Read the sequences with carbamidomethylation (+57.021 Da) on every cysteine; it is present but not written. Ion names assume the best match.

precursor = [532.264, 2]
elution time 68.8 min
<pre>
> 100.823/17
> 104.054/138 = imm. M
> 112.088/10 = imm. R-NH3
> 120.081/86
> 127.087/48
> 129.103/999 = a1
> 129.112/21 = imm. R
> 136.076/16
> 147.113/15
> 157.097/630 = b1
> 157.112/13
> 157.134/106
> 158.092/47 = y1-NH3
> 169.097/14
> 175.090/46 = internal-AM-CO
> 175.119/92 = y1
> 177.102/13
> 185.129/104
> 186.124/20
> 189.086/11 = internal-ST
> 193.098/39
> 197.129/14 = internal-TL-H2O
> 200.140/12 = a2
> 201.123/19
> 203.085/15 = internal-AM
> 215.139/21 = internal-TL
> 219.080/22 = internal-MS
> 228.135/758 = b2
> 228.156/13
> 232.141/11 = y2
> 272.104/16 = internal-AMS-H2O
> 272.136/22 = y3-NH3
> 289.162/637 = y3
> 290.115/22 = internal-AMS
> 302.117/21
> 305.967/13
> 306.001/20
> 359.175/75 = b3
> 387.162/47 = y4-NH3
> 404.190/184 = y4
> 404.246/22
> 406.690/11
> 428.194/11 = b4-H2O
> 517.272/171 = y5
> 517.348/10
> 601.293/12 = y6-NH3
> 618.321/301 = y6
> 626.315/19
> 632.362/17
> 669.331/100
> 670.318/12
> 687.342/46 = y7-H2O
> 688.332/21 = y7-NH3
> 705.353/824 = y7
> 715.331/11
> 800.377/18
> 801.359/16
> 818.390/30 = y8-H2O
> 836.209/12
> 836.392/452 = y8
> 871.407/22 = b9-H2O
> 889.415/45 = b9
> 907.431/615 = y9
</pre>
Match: [Carbamyl]-IAMSTLDGGR, fairly confident
PTMs: carbamylation on the N-terminus
Calculated monoisotopic mass: 1062.5128 Da
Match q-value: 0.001
From protein: Butyryl-CoA dehydrogenase (bcd2, Q18AQ1)
Organism: Clostridioides difficile
Precursor neutral mass: 1062.513 Da
Order not shown by the fragments: none

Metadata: This sample is of Clostridioides difficile 630 origin. The sample: strain: 630; material: spores; extract: total spore proteins, urea 8 M. The digesting enzyme was trypsin. The measurements used Q Exactive HF as the mass spectrometer and HCD for fragmentation.